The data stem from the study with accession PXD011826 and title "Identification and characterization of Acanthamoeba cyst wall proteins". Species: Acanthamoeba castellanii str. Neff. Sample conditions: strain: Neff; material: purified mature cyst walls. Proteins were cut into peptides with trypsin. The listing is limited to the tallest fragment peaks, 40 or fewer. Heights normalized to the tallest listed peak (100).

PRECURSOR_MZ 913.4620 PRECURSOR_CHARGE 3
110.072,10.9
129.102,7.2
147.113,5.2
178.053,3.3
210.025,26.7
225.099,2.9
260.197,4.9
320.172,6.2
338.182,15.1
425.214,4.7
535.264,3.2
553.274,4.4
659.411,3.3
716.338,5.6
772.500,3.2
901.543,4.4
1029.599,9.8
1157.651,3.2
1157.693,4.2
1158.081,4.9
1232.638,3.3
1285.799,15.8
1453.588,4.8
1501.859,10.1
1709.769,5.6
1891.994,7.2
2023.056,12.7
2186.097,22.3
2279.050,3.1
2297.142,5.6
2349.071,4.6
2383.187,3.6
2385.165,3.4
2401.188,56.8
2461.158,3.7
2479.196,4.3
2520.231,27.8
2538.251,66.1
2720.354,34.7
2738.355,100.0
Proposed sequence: SLHSQYMSTSDTDKKQELANTLIK
Conf.: 99%
Modified residues: none; Chemical formula: C116H192N32O42S; Calculated mass: 2737.3593 Da; Precursor error: +1.8 ppm; Share of listed intensity explained: 84%; Protein: Hemerythrin hhe cation binding subfamily protein (ACA1_272250, L8HFD2); Position in protein: 19-42; Protein's organism: Acanthamoeba castellanii; Precursor neutral mass: 2737.364 Da; Residues whose order the peaks leave open: S1-L2, S8-D11, T12-D13, A19-L22
Fragment ions:
110.072,10.9 (imm H)
129.102,7.2 (y1-H2O)
147.113,5.2 (y1)
178.053,3.3 (none)
210.025,26.7 (none)
225.099,2.9 (int(HS))
260.197,4.9 (y2)
320.172,6.2 (b3-H2O)
338.182,15.1 (b3)
425.214,4.7 (b4)
535.264,3.2 (b5-H2O)
553.274,4.4 (b5)
659.411,3.3 (y6)
716.338,5.6 (b6)
772.500,3.2 (y7)
901.543,4.4 (y8)
1029.599,9.8 (y9)
1157.651,3.2 (none)
1157.693,4.2 (y10)
1158.081,4.9 (none)
1232.638,3.3 (none)
1285.799,15.8 (y11)
1453.588,4.8 (b13)
1501.859,10.1 (y13)
1709.769,5.6 (b15)
1891.994,7.2 (y17)
2023.056,12.7 (y18)
2186.097,22.3 (y19)
2279.050,3.1 (none)
2297.142,5.6 (y20-NH3)
2349.071,4.6 (b21-NH3)
2383.187,3.6 (y21-H2O)
2385.165,3.4 (none)
2401.188,56.8 (y21)
2461.158,3.7 (b22-H2O)
2479.196,4.3 (b22)
2520.231,27.8 (y22-H2O)
2538.251,66.1 (y22)
2720.354,34.7 (none)
2738.355,100.0 (parent)